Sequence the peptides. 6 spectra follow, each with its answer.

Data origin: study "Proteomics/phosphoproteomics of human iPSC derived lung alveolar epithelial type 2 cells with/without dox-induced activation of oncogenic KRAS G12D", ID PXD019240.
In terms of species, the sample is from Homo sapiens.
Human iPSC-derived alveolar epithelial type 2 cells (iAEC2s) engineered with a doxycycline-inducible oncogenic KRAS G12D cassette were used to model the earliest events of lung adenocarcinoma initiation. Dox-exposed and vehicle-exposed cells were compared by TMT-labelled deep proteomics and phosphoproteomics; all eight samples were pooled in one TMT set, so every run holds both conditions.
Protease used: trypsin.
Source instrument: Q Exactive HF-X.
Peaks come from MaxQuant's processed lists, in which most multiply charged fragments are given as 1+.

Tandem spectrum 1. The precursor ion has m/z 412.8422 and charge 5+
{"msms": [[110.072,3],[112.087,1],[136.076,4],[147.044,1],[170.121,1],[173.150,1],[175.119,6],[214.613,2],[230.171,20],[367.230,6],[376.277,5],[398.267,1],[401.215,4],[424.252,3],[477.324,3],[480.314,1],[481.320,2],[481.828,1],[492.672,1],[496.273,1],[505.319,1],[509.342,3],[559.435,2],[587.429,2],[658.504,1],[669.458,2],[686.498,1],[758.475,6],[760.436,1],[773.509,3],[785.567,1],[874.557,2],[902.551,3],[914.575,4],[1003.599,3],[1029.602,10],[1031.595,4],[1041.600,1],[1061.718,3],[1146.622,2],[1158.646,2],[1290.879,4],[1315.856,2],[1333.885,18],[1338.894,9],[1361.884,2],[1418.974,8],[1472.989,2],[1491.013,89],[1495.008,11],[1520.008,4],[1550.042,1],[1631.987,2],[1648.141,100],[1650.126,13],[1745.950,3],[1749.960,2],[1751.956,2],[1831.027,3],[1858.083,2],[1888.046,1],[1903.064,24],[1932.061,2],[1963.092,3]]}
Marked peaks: y1+ +R at 175.119; y3+ +PE at 401.215; y4+ +K[TMT6plex] at 758.475; y5+ +R at 914.575; y6+ +D at 1029.602; y7+ +E at 1158.646; b2+ +[TMT6plex]-WK[TMT6plex] at 773.509; b3+ +E at 902.551; b4+ +E at 1031.595; b5+ +D at 1146.622; a3+ at 874.557; a4+ at 1003.599; R-NH3 immonium at 112.087; cleaved tag at 230.171
What it could be:
#1 [TMT6plex]-WK[TMT6plex]EEDRK[TMT6plex]PER	fairly confident, 90%
Calculated mass: 2059.1783 Da
Matched intensity: 16%
Bond coverage: 7 of 9
Order not fixed by the main ion series: W1-K2, P8-E9

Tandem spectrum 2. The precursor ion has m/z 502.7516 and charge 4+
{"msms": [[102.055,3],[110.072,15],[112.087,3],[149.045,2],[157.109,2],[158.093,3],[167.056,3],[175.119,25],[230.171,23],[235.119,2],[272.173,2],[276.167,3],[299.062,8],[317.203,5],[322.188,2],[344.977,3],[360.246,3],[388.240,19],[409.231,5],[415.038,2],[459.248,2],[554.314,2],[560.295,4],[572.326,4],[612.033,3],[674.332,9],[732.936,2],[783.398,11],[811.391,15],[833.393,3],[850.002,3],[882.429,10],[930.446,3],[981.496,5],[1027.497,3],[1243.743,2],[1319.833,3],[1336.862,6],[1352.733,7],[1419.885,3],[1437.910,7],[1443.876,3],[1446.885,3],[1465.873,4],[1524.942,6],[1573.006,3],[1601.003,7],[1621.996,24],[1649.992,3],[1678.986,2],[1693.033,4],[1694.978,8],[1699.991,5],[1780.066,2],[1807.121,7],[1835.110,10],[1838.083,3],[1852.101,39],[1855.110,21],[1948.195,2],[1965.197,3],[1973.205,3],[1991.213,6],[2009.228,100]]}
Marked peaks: y1+ +R at 175.119; y2+ +F at 322.188; y3+ +H at 459.248; y7+ at 833.393; y8+ +P at 930.446; y9+ +P at 1027.497; b5+ at 674.332; b6+ +H at 811.391; b7+ +A at 882.429; b8+ +V at 981.496; y1-H2O+ at 157.109; y1-NH3+ at 158.093; a6+ at 783.398; E immonium at 102.055; H immonium at 110.072; R-NH3 immonium at 112.087; cleaved tag at 230.171
What it could be:
#1 [TMT6plex]-NESGGHAVPPGSETHFR	confident, 99%
Calculated mass: 2006.9761 Da
Matched intensity: 27%
Bond coverage: 9 of 16
Order not fixed by the main ion series: N1-G5, G11-T14

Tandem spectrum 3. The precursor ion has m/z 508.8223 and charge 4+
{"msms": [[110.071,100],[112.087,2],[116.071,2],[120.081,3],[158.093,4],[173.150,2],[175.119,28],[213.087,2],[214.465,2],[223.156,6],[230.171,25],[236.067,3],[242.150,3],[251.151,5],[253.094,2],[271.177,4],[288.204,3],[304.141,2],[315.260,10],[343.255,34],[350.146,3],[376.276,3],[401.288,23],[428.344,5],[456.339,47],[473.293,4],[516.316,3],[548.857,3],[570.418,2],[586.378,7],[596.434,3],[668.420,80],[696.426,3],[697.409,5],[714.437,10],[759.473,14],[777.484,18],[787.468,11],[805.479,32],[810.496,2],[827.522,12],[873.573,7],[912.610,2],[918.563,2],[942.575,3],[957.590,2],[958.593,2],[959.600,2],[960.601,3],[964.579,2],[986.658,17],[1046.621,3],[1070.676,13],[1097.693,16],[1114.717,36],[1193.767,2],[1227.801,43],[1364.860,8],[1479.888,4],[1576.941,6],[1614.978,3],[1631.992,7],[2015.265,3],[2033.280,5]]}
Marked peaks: y1+ +R at 175.119; y2+ +L at 288.204; y3+ +I at 401.288; y4+ +D at 516.316; y5+ +K[TMT6plex] at 873.573; y6+ +L at 986.658; y7+ +Q at 1114.717; y8+ +L at 1227.801; y9+ +H at 1364.860; y10+ +D at 1479.888; y11+ +P at 1576.941; b1+ +[TMT6plex]-L at 343.255; b2+ +L at 456.339; b4+ +PD at 668.420; b5+ +H at 805.479; b6+ +L at 918.563; b7+ +Q at 1046.621; b10+ +LK[TMT6plex]D at 1631.992; y1-NH3+ at 158.093; y2-NH3+ at 271.177; y7-NH3+ at 1097.693; y7-H2O++ at 548.857; b5-H2O+ at 787.468; b10-NH3+ at 1614.978; a1+ at 315.260; a2+ at 428.344; a5+ at 777.484; int(PD) at 213.087; int(HL-CO) at 223.156; int(LQ) at 242.150; int(HL) at 251.151; int(DH) at 253.094; int(PDH) at 350.146; int(K[TMT6plex]D) at 473.293; int(LK[TMT6plex]D) at 586.378; int(QLK[TMT6plex]D) at 714.437; H immonium at 110.071; R-NH3 immonium at 112.087; cleaved tag at 230.171
What it could be:
#1 [TMT6plex]-LLPDHLQLK[TMT6plex]DILR	confident, 99%
Calculated mass: 2031.2610 Da
Matched intensity: 87%
Bond coverage: 12 of 12
Order not fixed by the main ion series: none

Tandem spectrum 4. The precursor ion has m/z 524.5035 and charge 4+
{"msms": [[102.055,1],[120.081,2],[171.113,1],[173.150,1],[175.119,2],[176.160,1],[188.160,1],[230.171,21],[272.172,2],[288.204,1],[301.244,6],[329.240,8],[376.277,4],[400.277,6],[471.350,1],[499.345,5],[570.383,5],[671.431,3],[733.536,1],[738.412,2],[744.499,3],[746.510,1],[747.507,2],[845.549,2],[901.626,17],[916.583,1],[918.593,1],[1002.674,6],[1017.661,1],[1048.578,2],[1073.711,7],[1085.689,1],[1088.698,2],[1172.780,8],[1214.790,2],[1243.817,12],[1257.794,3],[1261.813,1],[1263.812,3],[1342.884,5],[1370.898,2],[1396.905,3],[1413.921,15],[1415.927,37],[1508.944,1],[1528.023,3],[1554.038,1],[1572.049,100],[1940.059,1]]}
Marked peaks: y1+ +R at 175.119; y2+ +P at 272.172; b1+ +[TMT6plex]-V at 329.240; b5+ at 738.412; a1+ at 301.244; E immonium at 102.055; F immonium at 120.081; cleaved tag at 230.171
What it could be:
#1 [TMT6plex]-VSHQGYSTEAEFEEPR	fairly confident, 90%
Calculated mass: 2093.9857 Da
Matched intensity: 14%
Bond coverage: 4 of 15
Order not fixed by the main ion series: S2-G5, Y6-E14

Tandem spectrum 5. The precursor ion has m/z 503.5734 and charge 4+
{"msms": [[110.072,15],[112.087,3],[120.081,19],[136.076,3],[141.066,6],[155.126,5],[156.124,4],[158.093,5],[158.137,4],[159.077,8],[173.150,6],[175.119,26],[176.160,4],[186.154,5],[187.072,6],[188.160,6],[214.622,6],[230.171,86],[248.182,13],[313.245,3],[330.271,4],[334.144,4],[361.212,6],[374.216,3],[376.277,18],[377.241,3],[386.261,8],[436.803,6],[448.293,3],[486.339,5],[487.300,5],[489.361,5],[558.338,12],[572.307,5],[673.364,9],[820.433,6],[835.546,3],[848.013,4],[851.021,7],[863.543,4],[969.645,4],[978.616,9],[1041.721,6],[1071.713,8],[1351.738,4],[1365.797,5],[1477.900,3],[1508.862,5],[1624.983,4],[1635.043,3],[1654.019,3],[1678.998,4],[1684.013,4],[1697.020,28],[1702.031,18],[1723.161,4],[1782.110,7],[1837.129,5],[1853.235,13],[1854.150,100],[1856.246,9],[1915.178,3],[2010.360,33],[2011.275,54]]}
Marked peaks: y1+ +K[TMT6plex] at 376.277; y2+ +I at 489.361; y8+ at 1635.043; b1+ +[TMT6plex]-F at 377.241; b3+ +K[TMT6plex]E at 863.543; a3+ at 835.546; parent+ at 2011.275; F immonium at 120.081; cleaved tag at 230.171
What it could be:
#1 [TMT6plex]-FK[TMT6plex]ETSNK[TMT6plex]IK[TMT6plex]	fairly confident, 90%
Calculated mass: 2010.2649 Da
Matched intensity: 28%
Bond coverage: 4 of 8
Order not fixed by the main ion series: K2-E3, T4-K7

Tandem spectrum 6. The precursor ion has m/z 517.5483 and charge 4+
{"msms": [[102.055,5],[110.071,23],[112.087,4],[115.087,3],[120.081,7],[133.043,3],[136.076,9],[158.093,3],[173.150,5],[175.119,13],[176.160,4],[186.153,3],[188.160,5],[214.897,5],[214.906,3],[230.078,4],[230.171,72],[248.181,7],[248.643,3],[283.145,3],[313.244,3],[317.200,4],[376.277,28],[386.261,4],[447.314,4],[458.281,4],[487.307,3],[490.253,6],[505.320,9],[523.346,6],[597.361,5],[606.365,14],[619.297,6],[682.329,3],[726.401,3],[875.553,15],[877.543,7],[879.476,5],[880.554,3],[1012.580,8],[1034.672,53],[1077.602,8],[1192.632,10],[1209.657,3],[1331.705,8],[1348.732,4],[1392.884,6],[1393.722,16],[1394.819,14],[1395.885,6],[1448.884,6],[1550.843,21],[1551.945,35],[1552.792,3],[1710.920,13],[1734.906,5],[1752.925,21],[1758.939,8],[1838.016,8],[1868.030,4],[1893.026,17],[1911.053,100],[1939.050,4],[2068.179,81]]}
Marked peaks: y1+ +K[TMT6plex] at 376.277; y2+ +E at 505.320; y3+ +T at 606.365; y5+ +RL at 875.553; y8+ +TK[TMT6plex]D at 1448.884; b2+ +[TMT6plex]-ME at 490.253; b3+ +E at 619.297; b5+ +TK[TMT6plex] at 1077.602; b6+ +D at 1192.632; b7+ +R at 1348.732; y2-H2O+ at 487.307; b7-NH3+ at 1331.705; E immonium at 102.055; R-NH3 immonium at 112.087; cleaved tag at 230.171
What it could be:
#1 [TMT6plex]-MEETK[TMT6plex]DRLTEK[TMT6plex]	confident, 99%
Calculated mass: 2066.1650 Da
Matched intensity: 26%
Bond coverage: 8 of 10
Order not fixed by the main ion series: M1-E2, T4-K5